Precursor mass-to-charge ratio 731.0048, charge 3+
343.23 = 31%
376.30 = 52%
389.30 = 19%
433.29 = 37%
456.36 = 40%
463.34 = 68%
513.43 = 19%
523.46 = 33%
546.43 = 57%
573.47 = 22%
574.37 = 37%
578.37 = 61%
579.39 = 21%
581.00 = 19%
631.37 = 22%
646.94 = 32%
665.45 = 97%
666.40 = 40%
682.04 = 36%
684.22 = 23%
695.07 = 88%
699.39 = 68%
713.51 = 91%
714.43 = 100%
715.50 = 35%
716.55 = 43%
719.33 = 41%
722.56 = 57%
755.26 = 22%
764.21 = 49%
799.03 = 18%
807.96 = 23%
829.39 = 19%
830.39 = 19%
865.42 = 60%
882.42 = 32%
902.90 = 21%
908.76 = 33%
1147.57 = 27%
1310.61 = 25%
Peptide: YTIGHAWTTDYGC(+57.02)SDSK(+229.16)
Reliability: 99%
Mods: carbamidomethylation on C13 and a TMT 6/10/11-plex tag on K17 | Molecular formula: C93[13C]4H140N23[15N]O32S | Error: +1.6 ppm | Backbone bonds with an ion: 10 of 16 | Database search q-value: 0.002 | Protein's organism: Homo sapiens | Neutral mass: 2189.993 Da | Residues whose order the peaks leave open: Y1-W7
Peak identities:
376.30: y1
463.34: y2
523.46: y7^2
578.37: y3
579.39: y3+i
581.00: y8^2
631.37: y9^2
665.45: y4
666.40: y4+i
682.04: y10^2
684.22: b12^2
755.26: b13-18^2 or b13-17^2
764.21: b13^2
829.39: b7
882.42: y6
908.76: b16^2

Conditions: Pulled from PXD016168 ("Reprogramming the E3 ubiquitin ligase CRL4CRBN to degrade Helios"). The sample was sourced from Homo sapiens. Conditions of this sample: run type: fraction series; strain: Jurkat; material: cells; health: T-cell acute lymphoblastic leukemia cell line; time: 4 hours; tmt channels: vehicle (DMSO) x3, ALV1 1 µM, ALV2 1 µM; fraction: 9. The protease used was trypsin. For these measurements the instrument was Orbitrap Fusion Lumos and fragmentation was done by CID. Fragment m/z values are accurate only to about 0.5.